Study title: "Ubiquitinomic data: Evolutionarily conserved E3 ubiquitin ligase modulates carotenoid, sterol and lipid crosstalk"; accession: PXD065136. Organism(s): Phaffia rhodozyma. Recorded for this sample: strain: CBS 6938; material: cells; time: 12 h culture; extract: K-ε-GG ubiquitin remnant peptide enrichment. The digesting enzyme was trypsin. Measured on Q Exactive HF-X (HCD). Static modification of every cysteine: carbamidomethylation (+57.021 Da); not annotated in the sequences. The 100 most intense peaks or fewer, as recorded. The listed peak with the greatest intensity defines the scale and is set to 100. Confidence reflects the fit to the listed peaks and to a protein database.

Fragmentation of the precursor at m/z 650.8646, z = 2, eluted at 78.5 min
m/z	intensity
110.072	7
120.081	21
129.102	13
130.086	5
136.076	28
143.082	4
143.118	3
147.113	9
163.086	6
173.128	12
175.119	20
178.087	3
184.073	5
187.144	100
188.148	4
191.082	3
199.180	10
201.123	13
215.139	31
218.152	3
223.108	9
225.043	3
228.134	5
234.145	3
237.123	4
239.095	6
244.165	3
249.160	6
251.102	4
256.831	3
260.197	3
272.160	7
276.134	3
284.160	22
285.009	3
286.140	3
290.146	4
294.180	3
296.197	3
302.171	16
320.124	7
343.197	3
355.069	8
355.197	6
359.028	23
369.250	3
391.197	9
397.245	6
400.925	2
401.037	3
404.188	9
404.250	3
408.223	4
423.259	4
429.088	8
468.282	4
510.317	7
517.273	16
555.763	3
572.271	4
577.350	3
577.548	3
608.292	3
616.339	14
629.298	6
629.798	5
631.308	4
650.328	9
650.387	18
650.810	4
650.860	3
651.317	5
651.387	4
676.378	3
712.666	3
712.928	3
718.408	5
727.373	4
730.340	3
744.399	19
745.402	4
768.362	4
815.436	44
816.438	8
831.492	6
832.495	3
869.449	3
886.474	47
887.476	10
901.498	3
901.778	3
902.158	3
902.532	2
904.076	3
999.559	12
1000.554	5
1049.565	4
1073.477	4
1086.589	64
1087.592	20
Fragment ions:
| m/z | ion |
|---|---|
| 175.12 | y1 |
| 290.15 | y2 |
| 404.19 | y3 |
| 517.27 | y4 |
| 616.34 | y5 |
| 744.40 | y6 |
| 815.44 | y7 |
| 408.22 | y7++ |
| 886.47 | y8 |
| 999.56 | y9 |
| 1086.59 | y10 |
| 215.14 | b2 |
| 302.17 | b3 |
| 727.37 | y6-NH3 |
| 869.45 | y8-NH3 |
| 284.16 | b3-H2O |
| 397.25 | b4-H2O |
| 468.28 | b5-H2O |
| 187.14 | a2 |
| 650.86 | precursor++ |
| 143.08 | int(AA) |
| 173.13 | int(IS-CO) |
| 201.12 | int(IS) |
| 228.13 | int(QV) |
| 272.16 | int(SLA) |
| 343.20 | int(SLAA) |
| 188.15 | a2 M+1 |
| 745.40 | y6 M+1 |
| 816.44 | y7 M+1 |
| 887.48 | y8 M+1 |
| 1000.55 | y9 M+1 |
| 1087.59 | y10 M+1 |
Plausible peptides:
* TISLAAQVLNDR	0.99
Molecular formula: C55H97N17O19 | Bonds covered: 10 of 11
Further peaks fit a co-eluting peptide: YSSMLNSLGISK, 2+, precursor 650.33. Ions: y1 147.11, y2 234.15, b2 251.10, y4 404.25, y7 718.41, y8 831.49, y10 1049.57